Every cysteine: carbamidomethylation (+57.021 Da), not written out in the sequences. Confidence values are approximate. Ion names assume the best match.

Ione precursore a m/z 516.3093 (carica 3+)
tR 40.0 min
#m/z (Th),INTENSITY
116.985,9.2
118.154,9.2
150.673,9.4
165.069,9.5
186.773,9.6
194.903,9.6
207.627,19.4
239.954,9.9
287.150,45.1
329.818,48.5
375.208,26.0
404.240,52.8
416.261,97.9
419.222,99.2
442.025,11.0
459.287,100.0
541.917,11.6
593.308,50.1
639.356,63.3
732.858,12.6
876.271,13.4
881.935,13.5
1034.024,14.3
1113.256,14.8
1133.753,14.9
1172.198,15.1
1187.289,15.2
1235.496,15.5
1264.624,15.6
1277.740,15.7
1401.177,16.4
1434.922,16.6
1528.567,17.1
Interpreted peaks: -
Candidates: not identified
Measured neutral mass: 1545.906 Da

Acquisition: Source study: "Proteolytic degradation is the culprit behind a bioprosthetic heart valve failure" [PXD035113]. Sample origin: Homo sapiens. Digestion: trypsin. Instrument of acquisition: maXis.